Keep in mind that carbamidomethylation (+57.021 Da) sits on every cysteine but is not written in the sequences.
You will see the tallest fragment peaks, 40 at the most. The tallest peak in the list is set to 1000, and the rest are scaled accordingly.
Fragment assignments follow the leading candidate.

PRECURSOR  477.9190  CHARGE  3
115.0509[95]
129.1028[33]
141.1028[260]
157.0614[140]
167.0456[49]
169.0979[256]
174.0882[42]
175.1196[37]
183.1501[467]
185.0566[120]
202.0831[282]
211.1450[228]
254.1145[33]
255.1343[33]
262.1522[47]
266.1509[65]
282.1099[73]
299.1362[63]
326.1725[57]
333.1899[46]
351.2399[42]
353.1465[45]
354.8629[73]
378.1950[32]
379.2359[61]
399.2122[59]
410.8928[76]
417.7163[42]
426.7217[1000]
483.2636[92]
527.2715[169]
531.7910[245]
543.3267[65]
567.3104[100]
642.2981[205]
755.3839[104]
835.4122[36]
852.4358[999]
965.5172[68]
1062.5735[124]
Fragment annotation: 175.1196 [y1], 262.1522 [y2], 399.2122 [y3], 527.2715 [y4], 642.2981 [y5], 755.3839 [y6], 378.1950 [y6^2], 852.4358 [y7], 426.7217 [y7^2], 965.5172 [y8], 483.2636 [y8^2], 1062.5735 [y9], 531.7910 [y9^2], 567.3104 [y10^2], 410.8928 [y11^3], 202.0831 [b2], 299.1362 [b3], 255.1343 [y4-H2O^2], 835.4122 [y7-NH3], 417.7163 [y7-H2O^2], 185.0566 [b2-NH3], 282.1099 [b3-NH3], 353.1465 [b4-NH3], 174.0882 [a2], 141.1028 [int. PA-CO], 169.0979 [int. PA], 183.1501 [int. PL-CO], 211.1450 [int. PL], 266.1509 [int. PAP], 326.1725 [int. PLD], 379.2359 [int. PAPL]
Assignment: SNPAPLPLDQHSR, probability 99%
Mods: none; Formula: C61H98N20O20; Error: +6.0 ppm; Source protein: Leupaxin (LPXN, O60711); Taxon: Homo sapiens; Measured neutral mass: 1430.735 Da; Order not shown by the fragments: S1-N2

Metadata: In terms of species, the sample is from Homo sapiens. Spectra were acquired by HCD fragmentation.